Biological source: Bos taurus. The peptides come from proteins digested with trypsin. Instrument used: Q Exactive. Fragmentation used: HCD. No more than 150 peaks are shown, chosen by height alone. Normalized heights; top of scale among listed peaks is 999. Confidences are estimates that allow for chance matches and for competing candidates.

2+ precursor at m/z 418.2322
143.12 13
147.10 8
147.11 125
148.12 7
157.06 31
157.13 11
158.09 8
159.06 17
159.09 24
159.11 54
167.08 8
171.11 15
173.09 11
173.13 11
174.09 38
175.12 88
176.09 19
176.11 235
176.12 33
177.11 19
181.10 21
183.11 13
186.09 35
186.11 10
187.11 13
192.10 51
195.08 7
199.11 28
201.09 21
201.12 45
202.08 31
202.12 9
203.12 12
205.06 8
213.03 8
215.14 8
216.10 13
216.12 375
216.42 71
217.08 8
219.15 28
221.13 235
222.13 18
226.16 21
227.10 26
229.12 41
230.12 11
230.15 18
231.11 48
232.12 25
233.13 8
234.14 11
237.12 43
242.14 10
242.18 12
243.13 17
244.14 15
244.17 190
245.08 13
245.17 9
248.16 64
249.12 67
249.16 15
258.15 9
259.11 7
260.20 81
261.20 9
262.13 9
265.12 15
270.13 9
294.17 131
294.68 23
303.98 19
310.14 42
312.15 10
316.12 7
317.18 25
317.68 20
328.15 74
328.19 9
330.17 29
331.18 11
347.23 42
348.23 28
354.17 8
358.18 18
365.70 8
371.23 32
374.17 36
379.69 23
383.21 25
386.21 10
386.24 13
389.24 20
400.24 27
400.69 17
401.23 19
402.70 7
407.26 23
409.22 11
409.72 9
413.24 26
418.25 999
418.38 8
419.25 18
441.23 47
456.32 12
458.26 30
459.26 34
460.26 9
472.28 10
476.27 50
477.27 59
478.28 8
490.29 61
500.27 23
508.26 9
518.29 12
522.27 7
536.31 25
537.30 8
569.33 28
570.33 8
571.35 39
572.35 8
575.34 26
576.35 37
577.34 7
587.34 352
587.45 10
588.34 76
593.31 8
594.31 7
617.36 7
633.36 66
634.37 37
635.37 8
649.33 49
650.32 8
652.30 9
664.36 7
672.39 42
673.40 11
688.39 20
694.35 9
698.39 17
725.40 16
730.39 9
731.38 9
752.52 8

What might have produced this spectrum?
FTPTELK
How sure: 0.99
Next best: none found

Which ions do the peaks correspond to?
587.34: y5, 221.13: a2, 294.17: y5²⁺, 147.11: y1, 260.20: y2, 588.34: y5 M+1, 328.15: PTE internal, 249.12: b2, 490.29: y4, 231.11: b2-H2O, 441.23: PTEL internal, 310.14: PTE-H2O internal, 371.23: y3-H2O, 569.33: y5-H2O, 294.68: y5²⁺ M+1, 688.39: y6, 389.24: y3, 222.13: a2 M+1, 409.22: parent-H2O²⁺, 472.28: y4-H2O, 409.72: parent-H2O²⁺ M+1, 261.20: y2 M+1, 570.33: y5-H2O M+1, 148.12: y1 M+1

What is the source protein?
Bifunctional 3'-phosphoadenosine 5'-phosphosulfate synthase 1 (PAPSS1, A0A3Q1MH62), residues 410 to 416.